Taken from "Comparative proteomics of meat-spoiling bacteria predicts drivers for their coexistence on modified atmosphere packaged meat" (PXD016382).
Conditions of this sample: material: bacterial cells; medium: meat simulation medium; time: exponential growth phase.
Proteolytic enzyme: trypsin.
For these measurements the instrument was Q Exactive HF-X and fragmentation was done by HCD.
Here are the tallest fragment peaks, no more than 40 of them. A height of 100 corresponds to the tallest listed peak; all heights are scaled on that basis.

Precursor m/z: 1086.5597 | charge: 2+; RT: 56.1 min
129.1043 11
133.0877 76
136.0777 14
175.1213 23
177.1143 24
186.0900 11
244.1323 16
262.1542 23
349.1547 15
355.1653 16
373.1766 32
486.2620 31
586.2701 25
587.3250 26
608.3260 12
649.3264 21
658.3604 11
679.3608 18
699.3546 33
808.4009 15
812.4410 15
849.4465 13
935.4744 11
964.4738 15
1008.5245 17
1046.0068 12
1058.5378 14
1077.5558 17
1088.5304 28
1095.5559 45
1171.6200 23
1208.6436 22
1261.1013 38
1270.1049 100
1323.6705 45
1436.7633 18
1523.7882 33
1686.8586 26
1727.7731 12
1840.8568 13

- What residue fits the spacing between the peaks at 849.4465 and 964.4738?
  It works out to 115.0273, which fits aspartate (D) (residue mass 115.0269).

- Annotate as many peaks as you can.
  imm. Y = 136.0777 | y1 = 175.1213 | b2 = 244.1323 | b3-H2O = 355.1653 | b3 = 373.1766 | b4 = 486.2620 | y5 = 608.3260 | b5 = 649.3264 | y6 = 679.3608 | y7 = 808.4009 | b7 = 849.4465 | b8 = 964.4738 | y9 = 1008.5245 | b9 = 1077.5558 | y10 = 1095.5559 | y11 = 1208.6436 | y12 = 1323.6705 | y13 = 1436.7633 | y14 = 1523.7882 | y15 = 1686.8586

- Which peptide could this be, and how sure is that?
  DKEIYSIDISSLEAGTQFR, 99%